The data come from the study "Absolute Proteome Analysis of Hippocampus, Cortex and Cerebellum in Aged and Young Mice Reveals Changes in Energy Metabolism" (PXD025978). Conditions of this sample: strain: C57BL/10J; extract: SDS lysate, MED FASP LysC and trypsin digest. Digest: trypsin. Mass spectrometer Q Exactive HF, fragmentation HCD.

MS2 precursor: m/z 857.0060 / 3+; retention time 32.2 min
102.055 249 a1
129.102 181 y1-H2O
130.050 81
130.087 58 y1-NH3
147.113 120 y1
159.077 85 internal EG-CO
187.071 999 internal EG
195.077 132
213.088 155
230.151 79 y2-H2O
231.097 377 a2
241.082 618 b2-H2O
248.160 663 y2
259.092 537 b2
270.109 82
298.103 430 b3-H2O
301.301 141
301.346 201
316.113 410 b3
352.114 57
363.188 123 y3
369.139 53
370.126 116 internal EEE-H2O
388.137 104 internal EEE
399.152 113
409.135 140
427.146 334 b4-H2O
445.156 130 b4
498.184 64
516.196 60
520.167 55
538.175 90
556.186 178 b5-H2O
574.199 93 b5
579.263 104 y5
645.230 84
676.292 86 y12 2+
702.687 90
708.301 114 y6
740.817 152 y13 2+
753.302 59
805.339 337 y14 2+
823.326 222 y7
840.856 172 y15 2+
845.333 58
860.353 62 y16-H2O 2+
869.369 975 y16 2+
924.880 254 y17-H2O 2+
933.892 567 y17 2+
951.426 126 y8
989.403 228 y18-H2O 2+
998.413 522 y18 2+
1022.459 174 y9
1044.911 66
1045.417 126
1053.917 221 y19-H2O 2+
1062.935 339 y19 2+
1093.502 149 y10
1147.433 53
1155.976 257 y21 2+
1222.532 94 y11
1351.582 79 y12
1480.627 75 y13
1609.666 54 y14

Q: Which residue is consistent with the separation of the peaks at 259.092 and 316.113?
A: Subtraction gives 57.021, which matches the residue mass of glycine (G) (57.021).

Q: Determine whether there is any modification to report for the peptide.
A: Negative.

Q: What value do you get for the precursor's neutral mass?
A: 2567.996 Da, from (m/z − 1.00728) × 3.

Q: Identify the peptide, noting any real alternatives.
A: EEGEEEEGAEEEEAAKDESEDTK [99%]

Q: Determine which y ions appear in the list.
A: y1, y2, y3, y5, y6, y7, y8, y9, y10, y11, y12, y13, y14, y15, y16, y17, y18, y19 and y21.

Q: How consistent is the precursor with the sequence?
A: Theoretical m/z = 857.0071, thus error = -1.3 ppm.